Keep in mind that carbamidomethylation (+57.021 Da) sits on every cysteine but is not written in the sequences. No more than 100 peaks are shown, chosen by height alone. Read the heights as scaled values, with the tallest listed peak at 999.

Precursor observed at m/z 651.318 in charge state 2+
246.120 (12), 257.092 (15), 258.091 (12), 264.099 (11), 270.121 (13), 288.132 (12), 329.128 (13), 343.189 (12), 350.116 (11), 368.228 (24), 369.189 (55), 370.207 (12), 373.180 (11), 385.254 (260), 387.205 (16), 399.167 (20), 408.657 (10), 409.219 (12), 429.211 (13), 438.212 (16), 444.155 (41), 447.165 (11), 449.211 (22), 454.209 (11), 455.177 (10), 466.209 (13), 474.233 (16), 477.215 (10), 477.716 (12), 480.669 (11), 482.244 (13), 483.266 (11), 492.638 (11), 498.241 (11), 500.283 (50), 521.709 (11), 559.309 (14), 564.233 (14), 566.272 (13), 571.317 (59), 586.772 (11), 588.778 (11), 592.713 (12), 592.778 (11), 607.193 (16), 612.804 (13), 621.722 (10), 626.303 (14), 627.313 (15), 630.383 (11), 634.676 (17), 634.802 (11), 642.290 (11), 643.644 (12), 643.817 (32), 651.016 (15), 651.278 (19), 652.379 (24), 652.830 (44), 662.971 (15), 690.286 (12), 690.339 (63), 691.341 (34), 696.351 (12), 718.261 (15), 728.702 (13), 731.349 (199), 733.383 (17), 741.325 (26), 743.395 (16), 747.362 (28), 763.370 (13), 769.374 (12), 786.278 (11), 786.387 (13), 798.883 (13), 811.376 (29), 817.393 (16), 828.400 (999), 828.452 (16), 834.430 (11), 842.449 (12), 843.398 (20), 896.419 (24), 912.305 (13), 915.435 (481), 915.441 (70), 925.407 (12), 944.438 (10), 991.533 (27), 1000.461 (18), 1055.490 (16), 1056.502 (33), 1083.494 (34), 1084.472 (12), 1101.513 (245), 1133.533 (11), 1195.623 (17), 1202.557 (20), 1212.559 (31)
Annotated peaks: 828.40 -> y7, 915.44 -> y8, 385.25 -> y3, 1101.51 -> y9, 731.35 -> y6, 571.32 -> y5, 369.19 -> b3-H2O, 500.28 -> y4, 444.16 -> internal PCAD, 1083.49 -> y9-H2O, 811.38 -> y7-NH3, 368.23 -> y3-NH3, 449.21 -> y8-H2O++, 1202.56 -> y10, 474.23 -> b4, 387.21 -> b3, 270.12 -> internal TW-H2O, 329.13 -> internal PCA, 258.09 -> internal PC, 288.13 -> internal TW, 1084.47 -> y9-NH3, 592.78 -> y10-H2O++
Interpretation: VTWSPCADPLR, 99%
Chemical formula: C57H88N16O17S
Calculated mass: 1300.6234 Da
Backbone bonds with an ion: 8 of 10
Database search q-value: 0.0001
Neutral mass: 1300.621 Da

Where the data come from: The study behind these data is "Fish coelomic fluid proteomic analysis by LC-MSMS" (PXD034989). Proteolysis: trypsin. MS/MS acquired on timsTOF Pro.